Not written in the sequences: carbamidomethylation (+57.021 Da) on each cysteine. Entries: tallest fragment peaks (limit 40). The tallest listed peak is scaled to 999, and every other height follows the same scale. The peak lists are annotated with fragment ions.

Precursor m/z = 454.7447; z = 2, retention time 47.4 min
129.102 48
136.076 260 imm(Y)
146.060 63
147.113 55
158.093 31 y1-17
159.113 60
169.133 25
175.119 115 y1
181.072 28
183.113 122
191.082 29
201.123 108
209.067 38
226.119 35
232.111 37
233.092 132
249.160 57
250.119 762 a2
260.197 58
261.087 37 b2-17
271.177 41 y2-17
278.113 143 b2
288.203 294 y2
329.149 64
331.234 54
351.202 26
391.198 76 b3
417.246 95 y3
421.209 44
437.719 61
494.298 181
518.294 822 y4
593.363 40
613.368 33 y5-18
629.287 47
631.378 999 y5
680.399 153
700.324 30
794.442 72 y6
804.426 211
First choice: NYITELR
Match confidence: 99%
Calculated mass: 907.4763 Da
Error: -1.6 ppm
Explained intensity: 68%
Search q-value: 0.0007
Taxon: Homo sapiens
Peptide ends: one end was not made by the enzyme
Order not shown by the fragments: none

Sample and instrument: The material is from Homo sapiens. Conditions of this sample: material: intervertebral disc; extract: 4M guanidine hydrochloride extract, tryptic peptides; fraction: high pH reversed-phase fraction 2. The digestion used trypsin. Fragmentation was carried out by HCD, with Orbitrap Fusion Lumos as the instrument.